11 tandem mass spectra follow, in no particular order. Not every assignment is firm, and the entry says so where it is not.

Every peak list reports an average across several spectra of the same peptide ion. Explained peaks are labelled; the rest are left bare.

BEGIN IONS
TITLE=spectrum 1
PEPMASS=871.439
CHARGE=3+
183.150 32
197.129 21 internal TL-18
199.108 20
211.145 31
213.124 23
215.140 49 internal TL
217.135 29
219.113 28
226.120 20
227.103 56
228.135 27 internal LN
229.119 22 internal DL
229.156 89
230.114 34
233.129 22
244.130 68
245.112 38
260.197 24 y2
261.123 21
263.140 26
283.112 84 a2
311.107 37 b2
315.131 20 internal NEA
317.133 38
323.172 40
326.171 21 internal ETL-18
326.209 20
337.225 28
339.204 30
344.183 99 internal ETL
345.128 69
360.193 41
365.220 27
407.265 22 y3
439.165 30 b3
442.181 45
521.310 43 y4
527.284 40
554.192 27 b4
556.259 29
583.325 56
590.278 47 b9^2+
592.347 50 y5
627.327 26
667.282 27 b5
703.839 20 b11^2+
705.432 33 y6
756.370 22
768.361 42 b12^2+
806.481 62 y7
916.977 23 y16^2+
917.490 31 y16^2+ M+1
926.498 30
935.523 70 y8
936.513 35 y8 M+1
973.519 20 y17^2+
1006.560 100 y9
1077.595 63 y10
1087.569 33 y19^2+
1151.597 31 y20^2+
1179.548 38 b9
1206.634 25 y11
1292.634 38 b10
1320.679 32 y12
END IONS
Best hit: M[Oxidation]YQDLIRNELNEAAETLANFLK (prob. 99%)

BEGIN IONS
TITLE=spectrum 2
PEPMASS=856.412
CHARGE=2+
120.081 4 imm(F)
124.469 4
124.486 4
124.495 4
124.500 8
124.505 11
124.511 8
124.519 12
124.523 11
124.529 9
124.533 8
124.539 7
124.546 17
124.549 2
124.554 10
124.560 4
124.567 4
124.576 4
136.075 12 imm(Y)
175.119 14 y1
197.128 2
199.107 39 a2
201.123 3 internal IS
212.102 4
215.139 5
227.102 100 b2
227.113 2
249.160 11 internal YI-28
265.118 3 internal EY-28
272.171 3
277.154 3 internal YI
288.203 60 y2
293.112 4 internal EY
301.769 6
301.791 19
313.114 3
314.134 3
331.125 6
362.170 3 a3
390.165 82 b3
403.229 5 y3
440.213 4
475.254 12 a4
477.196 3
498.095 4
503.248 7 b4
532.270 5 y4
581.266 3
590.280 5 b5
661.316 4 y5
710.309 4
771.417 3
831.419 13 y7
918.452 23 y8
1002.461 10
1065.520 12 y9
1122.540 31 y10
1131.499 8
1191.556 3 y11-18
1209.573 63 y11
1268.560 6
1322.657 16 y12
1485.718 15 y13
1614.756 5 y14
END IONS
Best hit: PEYISGFSGLEEDIR (prob. 99%)

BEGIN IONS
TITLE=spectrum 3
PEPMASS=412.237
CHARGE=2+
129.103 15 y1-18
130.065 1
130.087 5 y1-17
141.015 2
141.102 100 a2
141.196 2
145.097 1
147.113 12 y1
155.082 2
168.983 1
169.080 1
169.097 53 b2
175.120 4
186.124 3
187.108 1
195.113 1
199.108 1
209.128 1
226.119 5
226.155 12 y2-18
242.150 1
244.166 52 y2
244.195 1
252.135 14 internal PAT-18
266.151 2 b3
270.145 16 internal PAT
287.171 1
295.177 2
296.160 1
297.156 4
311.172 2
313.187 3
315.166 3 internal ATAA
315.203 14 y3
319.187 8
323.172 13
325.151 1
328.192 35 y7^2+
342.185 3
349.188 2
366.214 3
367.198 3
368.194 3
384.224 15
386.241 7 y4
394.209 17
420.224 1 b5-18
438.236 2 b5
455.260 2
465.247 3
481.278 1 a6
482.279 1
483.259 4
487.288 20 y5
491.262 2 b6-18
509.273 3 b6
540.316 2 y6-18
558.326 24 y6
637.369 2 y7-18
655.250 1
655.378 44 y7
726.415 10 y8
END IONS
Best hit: PAPATAAPK (prob. 99%)

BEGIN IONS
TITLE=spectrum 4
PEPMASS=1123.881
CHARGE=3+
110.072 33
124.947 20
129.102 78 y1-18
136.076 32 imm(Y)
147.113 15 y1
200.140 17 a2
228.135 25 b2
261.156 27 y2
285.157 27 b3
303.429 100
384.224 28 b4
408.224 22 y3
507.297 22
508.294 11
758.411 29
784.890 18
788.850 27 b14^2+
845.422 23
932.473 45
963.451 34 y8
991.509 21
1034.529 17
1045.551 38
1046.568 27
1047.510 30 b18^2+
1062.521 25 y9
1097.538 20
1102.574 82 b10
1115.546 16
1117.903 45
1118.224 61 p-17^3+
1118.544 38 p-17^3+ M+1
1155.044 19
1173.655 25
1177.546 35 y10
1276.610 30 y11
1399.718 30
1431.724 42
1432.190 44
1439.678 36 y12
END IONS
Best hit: NLGVIN[Deamidated]GRNYDDEDILKYVDVGATYYFNK (prob. 80%) or NLGVINGRN[Deamidated]YDDEDILKYVDVGATYYFNK (prob. 20%)

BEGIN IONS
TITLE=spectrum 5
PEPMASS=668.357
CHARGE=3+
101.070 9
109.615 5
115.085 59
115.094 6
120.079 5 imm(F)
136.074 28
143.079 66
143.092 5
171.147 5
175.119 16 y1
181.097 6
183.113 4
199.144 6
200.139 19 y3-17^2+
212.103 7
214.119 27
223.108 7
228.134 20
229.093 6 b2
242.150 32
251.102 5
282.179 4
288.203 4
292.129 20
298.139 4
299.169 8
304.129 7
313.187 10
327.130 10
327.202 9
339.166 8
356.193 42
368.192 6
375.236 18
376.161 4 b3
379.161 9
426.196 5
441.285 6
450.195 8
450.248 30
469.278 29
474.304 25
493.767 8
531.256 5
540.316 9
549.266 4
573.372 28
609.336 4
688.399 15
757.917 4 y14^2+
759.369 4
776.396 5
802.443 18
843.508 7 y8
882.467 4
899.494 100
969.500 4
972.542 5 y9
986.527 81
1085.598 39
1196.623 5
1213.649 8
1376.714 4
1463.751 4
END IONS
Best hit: NNFINDSLLEGAIDALKR (prob. 90%)

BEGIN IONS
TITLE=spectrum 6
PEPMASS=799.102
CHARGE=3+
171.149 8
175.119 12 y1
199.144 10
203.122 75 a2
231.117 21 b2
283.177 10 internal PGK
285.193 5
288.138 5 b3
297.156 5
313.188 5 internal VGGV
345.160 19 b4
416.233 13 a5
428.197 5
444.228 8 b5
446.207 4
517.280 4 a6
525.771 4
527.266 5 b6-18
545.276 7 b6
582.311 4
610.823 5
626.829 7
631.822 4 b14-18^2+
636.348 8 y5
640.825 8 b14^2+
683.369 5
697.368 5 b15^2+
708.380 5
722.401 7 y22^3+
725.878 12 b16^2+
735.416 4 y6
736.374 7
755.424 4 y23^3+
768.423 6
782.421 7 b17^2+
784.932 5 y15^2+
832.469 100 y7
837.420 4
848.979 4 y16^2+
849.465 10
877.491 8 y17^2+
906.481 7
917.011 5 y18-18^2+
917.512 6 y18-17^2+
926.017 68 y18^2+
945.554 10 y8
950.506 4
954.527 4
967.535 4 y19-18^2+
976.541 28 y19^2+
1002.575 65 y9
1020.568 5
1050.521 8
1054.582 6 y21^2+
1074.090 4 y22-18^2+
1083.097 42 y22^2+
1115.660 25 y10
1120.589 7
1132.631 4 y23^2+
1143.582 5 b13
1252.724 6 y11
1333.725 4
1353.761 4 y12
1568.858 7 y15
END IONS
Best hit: MVGGVTPGKGGTTHLGLPVFNTVR (prob. 99%)

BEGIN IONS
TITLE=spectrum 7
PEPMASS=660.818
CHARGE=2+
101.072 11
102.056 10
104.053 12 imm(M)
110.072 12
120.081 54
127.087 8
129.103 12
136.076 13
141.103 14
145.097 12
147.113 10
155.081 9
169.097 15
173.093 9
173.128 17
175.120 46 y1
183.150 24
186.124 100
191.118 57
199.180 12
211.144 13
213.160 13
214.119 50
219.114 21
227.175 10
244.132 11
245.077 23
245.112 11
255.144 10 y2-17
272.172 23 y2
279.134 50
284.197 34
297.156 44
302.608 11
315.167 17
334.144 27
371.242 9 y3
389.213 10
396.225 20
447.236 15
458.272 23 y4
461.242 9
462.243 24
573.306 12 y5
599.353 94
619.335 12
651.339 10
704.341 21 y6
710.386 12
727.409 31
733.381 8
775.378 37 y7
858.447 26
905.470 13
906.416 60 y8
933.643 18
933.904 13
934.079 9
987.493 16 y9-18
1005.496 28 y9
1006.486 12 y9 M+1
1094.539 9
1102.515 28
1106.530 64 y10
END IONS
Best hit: N[Deamidated]VTVMAMDSVPR (prob. 99%)

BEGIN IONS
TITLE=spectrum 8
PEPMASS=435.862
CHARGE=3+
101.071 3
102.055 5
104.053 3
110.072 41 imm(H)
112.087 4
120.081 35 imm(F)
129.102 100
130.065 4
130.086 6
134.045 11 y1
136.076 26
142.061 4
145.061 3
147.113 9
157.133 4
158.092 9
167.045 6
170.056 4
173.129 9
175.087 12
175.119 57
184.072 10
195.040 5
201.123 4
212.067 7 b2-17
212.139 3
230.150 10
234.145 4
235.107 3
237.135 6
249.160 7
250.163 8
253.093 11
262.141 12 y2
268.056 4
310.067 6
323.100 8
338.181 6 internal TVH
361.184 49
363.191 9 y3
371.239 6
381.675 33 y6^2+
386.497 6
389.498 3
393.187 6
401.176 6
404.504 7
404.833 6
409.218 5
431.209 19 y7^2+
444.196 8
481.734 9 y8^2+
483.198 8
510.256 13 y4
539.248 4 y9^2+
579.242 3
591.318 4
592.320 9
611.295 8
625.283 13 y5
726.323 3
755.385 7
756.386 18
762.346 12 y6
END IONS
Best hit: NNDTVHDFTKD (prob. 99%)

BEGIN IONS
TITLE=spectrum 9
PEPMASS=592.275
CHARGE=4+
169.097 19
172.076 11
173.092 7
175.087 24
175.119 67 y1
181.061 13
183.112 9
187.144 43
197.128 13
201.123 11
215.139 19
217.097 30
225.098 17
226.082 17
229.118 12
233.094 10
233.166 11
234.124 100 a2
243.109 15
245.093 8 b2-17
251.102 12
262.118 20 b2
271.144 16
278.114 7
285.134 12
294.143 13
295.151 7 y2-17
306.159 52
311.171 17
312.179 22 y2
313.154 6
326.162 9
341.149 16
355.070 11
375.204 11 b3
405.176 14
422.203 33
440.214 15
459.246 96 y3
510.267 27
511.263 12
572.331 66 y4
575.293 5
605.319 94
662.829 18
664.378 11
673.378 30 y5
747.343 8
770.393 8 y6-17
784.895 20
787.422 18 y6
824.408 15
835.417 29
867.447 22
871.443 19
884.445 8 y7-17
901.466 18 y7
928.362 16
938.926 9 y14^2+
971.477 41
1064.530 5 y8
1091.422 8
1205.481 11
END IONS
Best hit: NFLDYC[Carbamidomethyl]REGFYNNTIFHR (prob. 99%)

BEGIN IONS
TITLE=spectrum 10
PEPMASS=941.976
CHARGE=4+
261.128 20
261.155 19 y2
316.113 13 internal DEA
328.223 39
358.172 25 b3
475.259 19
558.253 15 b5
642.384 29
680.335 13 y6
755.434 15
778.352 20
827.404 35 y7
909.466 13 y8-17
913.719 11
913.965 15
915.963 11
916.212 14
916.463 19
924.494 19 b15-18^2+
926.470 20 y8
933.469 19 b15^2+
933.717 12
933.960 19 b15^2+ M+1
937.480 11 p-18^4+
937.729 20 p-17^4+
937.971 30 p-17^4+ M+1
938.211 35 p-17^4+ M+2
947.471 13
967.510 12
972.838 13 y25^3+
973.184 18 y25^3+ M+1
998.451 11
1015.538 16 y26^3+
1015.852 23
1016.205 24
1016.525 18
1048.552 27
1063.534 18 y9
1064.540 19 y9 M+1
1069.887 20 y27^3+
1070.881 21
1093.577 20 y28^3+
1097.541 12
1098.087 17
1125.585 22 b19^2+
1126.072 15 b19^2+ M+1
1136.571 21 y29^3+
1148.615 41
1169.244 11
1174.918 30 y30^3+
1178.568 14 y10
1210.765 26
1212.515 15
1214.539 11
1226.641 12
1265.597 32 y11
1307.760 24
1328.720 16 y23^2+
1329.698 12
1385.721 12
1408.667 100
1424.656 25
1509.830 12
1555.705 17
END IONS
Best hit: NKDEAYQFLNYLLRPDVVAHISDHVFYANANK (prob. 99%)

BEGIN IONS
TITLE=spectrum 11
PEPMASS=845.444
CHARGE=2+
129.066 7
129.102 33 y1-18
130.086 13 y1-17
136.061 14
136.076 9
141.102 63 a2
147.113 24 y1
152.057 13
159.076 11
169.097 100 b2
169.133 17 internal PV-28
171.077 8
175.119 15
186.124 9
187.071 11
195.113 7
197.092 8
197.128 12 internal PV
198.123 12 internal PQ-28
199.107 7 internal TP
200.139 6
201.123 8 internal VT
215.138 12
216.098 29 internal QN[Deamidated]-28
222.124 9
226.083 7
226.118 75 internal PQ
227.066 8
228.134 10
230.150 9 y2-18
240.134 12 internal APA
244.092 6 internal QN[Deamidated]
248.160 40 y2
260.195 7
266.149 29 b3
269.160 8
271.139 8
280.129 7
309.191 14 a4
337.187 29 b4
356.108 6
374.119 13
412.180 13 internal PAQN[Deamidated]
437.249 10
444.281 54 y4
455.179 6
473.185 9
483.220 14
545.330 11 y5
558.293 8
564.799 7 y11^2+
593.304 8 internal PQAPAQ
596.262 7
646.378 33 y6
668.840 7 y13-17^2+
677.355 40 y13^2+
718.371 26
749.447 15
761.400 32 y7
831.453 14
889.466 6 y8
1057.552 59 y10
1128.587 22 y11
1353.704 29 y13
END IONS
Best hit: PAPAPQAPAQN[Deamidated]TTPVTK (prob. 99%)

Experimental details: Sample species: Escherichia coli. The peptide ions were fragmented by HCD.